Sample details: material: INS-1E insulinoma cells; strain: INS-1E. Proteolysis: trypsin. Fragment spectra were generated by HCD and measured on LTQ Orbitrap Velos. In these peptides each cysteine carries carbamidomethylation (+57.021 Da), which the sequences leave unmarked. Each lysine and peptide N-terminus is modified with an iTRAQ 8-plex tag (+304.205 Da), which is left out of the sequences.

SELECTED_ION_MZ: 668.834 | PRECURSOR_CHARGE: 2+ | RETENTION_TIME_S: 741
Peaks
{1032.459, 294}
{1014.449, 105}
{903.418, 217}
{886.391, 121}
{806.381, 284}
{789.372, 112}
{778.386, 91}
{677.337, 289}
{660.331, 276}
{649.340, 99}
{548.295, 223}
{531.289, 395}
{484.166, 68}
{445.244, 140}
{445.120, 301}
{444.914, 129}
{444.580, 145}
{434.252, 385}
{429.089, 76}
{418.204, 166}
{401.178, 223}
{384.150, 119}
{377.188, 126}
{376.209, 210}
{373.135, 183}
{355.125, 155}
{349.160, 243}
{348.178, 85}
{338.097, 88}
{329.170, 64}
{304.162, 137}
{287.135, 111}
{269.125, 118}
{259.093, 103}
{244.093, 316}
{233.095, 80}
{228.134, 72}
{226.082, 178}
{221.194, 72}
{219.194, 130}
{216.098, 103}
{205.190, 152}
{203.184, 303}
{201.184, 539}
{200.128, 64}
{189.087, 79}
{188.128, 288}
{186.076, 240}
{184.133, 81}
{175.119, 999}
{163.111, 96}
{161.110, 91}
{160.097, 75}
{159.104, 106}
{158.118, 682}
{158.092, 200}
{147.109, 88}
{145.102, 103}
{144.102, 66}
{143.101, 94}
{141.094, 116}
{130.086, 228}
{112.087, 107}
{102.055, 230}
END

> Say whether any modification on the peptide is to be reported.
No, there is none to report.

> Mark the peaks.
y1 175.119, y2 304.162, y3 418.204, y4 531.289, y5 660.331, y6 789.372, y7 903.418, b1 434.252, b2 548.295, b3 677.337, b4 806.381, y1-NH3 158.092, y2-NH3 287.135, y3-NH3 401.178, y7-NH3 886.391, a3 649.340, a4 778.386, internal-NEE-H2O 355.125, internal-NEE 373.135, imm E 102.055, imm R-NH3 112.087

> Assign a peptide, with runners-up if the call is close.
* ENEELNER: confident

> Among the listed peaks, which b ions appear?
b1, b2, b3 and b4.

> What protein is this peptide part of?
Rho-associated protein kinase 1 (Rock1, Q63644, Rattus norvegicus), residues 958 to 965.

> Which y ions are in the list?
y1, y2, y3, y4, y5, y6 and y7.